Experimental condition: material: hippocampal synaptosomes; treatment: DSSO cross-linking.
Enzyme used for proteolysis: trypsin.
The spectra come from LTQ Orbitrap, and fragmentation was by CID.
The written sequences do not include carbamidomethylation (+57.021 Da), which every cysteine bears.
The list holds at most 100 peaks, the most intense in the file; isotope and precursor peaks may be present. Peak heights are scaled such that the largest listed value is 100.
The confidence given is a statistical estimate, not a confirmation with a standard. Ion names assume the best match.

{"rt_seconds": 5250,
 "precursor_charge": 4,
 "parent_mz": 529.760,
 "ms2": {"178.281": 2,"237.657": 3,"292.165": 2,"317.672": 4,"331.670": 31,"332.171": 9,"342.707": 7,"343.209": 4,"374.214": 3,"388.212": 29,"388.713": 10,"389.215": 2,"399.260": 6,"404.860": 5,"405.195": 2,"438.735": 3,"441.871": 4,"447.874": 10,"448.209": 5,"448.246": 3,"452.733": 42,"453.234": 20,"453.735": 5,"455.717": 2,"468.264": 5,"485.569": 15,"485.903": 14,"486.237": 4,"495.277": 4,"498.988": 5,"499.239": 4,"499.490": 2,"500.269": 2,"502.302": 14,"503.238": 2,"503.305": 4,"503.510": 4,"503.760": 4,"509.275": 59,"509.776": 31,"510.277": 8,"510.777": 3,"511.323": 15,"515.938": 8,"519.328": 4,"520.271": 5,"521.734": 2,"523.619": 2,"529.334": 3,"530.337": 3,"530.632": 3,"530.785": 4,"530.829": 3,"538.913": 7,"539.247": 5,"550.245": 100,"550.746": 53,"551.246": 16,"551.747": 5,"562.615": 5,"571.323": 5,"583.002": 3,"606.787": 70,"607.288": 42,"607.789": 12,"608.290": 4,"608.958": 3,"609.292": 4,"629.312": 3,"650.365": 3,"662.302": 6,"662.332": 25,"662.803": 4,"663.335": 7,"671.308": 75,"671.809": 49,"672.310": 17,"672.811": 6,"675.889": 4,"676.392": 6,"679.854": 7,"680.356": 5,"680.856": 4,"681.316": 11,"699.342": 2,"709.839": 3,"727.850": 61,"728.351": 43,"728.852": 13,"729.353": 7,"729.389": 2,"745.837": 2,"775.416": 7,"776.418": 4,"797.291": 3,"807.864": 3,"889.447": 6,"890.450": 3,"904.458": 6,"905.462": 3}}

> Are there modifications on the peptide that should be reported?
The answer is yes: oxidation on M15.

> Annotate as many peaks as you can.
y8++ at 521.73, y9++ at 550.25, y10++ at 606.79, y10+++ at 404.86, y11++ at 671.31, y11+++ at 447.87, y12++ at 727.85, y12+++ at 485.57, y13++ at 807.86, y13+++ at 538.91, y15+++ at 608.96, b2 at 292.17, b4 at 502.30, b5 at 662.33, b5++ at 331.67, b6 at 775.42, b6++ at 388.21, b7 at 904.46, b7++ at 452.73, b8++ at 509.28, y11-H2O++ at 662.30, b8-H2O++ at 500.27, b5++ iso1 at 332.17, b6++ iso1 at 388.71, b6++ iso2 at 389.22, y10+++ iso1 at 405.20, y11+++ iso1 at 448.21, b7++ iso1 at 453.23, b7++ iso2 at 453.74, y12+++ iso1 at 485.90, y12+++ iso2 at 486.24, b4 iso1 at 503.31, b8++ iso1 at 509.78, b8++ iso2 at 510.28, b8++ iso3 at 510.78, y13+++ iso1 at 539.25, y9++ iso1 at 550.75, y9++ iso2 at 551.25, y9++ iso3 at 551.75, y10++ iso1 at 607.29, y10++ iso2 at 607.79, y10++ iso3 at 608.29, y15+++ iso1 at 609.29, y11-H2O++ iso1 at 662.80, b5 iso1 at 663.34, y11++ iso1 at 671.81, y11++ iso2 at 672.31, y11++ iso3 at 672.81, y12++ iso1 at 728.35, y12++ iso2 at 728.85, y12++ iso3 at 729.35, b6 iso1 at 776.42, b7 iso1 at 905.46

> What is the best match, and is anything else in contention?
KYPICIELGRQDDFM(ox)SK (almost certain)

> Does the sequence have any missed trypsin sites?
Yes, 2: after K1 and R10.

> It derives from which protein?
Testis-expressed protein 2 (Tex2, Q6ZPJ0), residues 630 to 646.